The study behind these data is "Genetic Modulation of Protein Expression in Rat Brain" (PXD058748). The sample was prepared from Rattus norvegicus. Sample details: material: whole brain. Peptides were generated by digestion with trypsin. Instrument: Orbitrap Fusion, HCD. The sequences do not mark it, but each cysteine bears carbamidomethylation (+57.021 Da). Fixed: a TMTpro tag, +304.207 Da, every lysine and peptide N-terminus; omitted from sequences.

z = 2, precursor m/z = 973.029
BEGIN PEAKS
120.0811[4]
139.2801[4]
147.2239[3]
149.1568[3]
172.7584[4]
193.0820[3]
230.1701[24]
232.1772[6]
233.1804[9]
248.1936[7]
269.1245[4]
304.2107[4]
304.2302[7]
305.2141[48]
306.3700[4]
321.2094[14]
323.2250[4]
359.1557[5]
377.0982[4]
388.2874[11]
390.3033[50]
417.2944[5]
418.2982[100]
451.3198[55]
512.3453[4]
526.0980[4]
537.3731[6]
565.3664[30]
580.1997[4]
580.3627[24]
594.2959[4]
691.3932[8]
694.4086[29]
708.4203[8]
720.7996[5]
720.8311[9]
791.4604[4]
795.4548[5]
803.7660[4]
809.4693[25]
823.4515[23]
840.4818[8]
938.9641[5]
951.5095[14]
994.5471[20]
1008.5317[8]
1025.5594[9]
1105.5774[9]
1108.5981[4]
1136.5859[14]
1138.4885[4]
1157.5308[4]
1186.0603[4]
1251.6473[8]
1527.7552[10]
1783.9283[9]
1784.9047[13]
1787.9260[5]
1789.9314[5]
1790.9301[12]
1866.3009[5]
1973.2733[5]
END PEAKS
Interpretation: IFEEQGQTQEK
Conf.: 99%
Also possible: nothing close
Mods: only the fixed ones; Calculated mass: 1944.0450 Da; Matched intensity: 68%; Protein's organism: Rattus norvegicus; Precursor neutral mass: 1944.043 Da; Residues whose order the peaks leave open: none
Fragment matches: 120.0811 = imm. F | 305.2141 = cleaved tag | 359.1557 = int(TQE) | 390.3033 = a1 | 418.2982 = b1 | 451.3198 = y1 | 537.3731 = a2 | 565.3664 = b2 | 580.3627 = y2 | 691.3932 = y3-NH3 | 694.4086 = b3 | 708.4203 = y3 | 791.4604 = y4-H2O | 795.4548 = a4 | 809.4693 = y4 | 823.4515 = b4 | 951.5095 = b5 | 994.5471 = y6 | 1008.5317 = b6 | 1105.5774 = y7-NH3 | 1108.5981 = a7 | 1136.5859 = b7 | 1251.6473 = y8 | 1527.7552 = y10